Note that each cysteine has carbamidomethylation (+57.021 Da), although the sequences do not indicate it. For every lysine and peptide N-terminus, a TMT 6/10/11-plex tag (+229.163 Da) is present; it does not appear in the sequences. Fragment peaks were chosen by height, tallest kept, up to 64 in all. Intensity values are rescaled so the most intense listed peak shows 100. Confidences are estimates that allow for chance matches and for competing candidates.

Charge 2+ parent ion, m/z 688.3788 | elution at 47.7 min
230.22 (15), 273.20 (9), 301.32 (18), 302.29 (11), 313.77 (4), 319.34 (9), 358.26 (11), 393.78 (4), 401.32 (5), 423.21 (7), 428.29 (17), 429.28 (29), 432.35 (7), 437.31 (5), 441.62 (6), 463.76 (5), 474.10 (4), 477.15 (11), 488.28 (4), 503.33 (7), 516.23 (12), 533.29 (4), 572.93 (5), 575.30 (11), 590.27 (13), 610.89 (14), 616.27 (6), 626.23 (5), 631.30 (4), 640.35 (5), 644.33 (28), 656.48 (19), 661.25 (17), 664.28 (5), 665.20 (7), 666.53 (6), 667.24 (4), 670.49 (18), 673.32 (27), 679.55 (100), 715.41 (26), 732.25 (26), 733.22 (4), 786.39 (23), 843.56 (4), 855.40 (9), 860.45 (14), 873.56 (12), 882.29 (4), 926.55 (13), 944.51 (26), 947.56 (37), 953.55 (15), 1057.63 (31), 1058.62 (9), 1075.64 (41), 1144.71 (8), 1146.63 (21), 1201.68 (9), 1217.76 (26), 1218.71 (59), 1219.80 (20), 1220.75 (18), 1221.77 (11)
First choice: AQSQAASAISGR, 99%
Modifications: only the fixed ones
Theoretical neutral mass: 1374.7418 Da
Precursor mass error: +0.9 ppm
Matched intensity: 54%
Bonds covered: 11 of 11
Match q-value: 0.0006
Protein match: Rab family GTPase (PAPYR_277, A0ABQ8UVA4)
Organism: Paratrimastix pyriformis
Measured neutral mass: 1374.743 Da
Stretches of unproven order: none
Fragment matches:
230.22 15 ?
273.20 9 a1+
301.32 18 b1+
302.29 11 ?
313.77 4 ?
319.34 9 ?
358.26 11 ?
393.78 4 ?
401.32 5 a2+
423.21 7 ?
428.29 17 ?
429.28 29 b2+
432.35 7 y4+
437.31 5 ?
441.62 6 ?
463.76 5 ?
474.10 4 ?
477.15 11 ?
488.28 4 a3+
503.33 7 y5+
516.23 12 b3+
533.29 4 ?
572.93 5 ?
575.30 11 ?
590.27 13 y6+
610.89 14 ?
616.27 6 a4+
626.23 5 b4-H2O+
631.30 4 ?
640.35 5 ?
644.33 28 b4+
656.48 19 ?
661.25 17 y7+
664.28 5 ?
665.20 7 ?
666.53 6 ?
667.24 4 ?
670.49 18 ?
673.32 27 ?
679.55 100 parent-H2O++
715.41 26 b5+
732.25 26 ?
733.22 4 ?
786.39 23 b6+
843.56 4 y9-NH3+
855.40 9 b7-H2O+
860.45 14 y9+
873.56 12 b7+
882.29 4 ?
926.55 13 b8-H2O+
944.51 26 b8+
947.56 37 y10+
953.55 15 ?
1057.63 31 b9+
1058.62 9 b9+ iso1
1075.64 41 y11+
1144.71 8 b10+
1146.63 21 ?
1201.68 9 b11+
1217.76 26 ?
1218.71 59 ?
1219.80 20 ?
1220.75 18 ?
1221.77 11 ?

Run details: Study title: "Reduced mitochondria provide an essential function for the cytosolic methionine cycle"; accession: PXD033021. Sample origin: Paratrimastix pyriformis. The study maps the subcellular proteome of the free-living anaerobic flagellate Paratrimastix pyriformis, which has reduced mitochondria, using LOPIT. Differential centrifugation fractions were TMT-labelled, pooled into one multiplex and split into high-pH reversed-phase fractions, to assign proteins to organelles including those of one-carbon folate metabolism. Sample details: material: cells; tmt channels: differential centrifugation subcellular fractions (LOPIT). Digestion: trypsin. Acquisition: CID on Orbitrap Fusion. Fragment masses are of low resolution, good to about 0.5 m/z.